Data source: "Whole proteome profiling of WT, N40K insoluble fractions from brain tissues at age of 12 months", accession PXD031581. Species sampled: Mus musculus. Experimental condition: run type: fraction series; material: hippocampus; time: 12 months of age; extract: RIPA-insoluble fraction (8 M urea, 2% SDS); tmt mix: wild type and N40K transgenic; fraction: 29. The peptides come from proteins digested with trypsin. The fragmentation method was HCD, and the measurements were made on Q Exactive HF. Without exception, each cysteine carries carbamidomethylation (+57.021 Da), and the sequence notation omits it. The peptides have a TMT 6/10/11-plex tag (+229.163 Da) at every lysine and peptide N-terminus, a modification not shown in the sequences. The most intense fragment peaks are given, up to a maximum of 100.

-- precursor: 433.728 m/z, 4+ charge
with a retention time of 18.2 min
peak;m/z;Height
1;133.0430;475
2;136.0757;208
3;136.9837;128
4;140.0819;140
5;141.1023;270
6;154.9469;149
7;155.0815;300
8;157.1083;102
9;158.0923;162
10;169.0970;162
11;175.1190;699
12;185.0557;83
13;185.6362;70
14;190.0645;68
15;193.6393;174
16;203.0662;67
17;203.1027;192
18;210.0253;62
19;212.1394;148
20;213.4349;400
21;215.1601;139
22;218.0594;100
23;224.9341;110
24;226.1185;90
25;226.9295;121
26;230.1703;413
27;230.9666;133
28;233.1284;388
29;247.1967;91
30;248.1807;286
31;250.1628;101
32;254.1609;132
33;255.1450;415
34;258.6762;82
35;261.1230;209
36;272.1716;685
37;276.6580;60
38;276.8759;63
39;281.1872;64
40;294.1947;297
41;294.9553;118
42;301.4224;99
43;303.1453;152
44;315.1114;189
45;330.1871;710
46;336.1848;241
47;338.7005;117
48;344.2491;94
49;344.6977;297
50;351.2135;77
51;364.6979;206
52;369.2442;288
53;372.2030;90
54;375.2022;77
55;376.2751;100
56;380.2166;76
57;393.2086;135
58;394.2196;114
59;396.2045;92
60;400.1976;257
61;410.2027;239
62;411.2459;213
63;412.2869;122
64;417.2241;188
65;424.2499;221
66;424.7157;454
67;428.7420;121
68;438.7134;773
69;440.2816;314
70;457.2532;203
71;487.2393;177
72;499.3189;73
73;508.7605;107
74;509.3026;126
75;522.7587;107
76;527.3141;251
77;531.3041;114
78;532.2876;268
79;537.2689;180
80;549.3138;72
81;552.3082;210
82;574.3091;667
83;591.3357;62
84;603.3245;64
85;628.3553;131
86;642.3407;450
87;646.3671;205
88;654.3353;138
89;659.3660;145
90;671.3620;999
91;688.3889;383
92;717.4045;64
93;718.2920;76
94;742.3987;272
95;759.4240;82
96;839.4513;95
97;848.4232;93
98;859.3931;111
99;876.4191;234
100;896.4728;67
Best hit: RASDCGPAPYRPR
ID confidence: 99%
Modified residues: only the fixed ones
Formula: C70[13C]4H119N24[15N]O21S
Theoretical neutral mass: 1730.8838 Da
Measured neutral mass: 1730.883 Da
Residues the ladder does not order: A2-D4, Y10-R11
Assignments: {"y1": 175.1190, "y2": 272.1716, "y4": 591.3357, "y5": 688.3889, "y5++": 344.6977, "y6": 759.4240, "y6++": 380.2166, "y7++": 428.7420, "y8++": 457.2532, "y9++": 537.2689, "b1++": 193.6393, "b4": 659.3660, "b4++": 330.1871, "b5++": 410.2027, "b6": 876.4191, "b6++": 438.7134, "b7++": 487.2393, "b8++": 522.7587, "y1-H2O": 157.1083, "y1-NH3": 158.0923, "y2-H2O": 254.1609, "y2-NH3": 255.1450, "y3-NH3": 411.2459, "y4-NH3": 574.3091, "y5-NH3": 671.3620, "y5-NH3++": 336.1848, "y6-NH3": 742.3987, "y7-NH3": 839.4513, "y8-NH3": 896.4728, "b2-NH3": 440.2816, "b3-NH3": 527.3141, "b4-NH3": 642.3407, "b6-NH3": 859.3931, "a6": 848.4232, "PA-CO internal": 141.1023, "GP internal": 155.0815, "PA internal": 169.0970, "SD-H2O internal": 185.0557, "CG-CO internal": 190.0645, "SD internal": 203.0662, "CG internal": 218.0594, "GPA internal": 226.1185, "PY-CO internal": 233.1284, "PY internal": 261.1230, "CGP internal": 315.1114, "PYR internal": 417.2241, "immonium C(cam)": 133.0430, "immonium Y": 136.0757, "whole tag": 230.1703}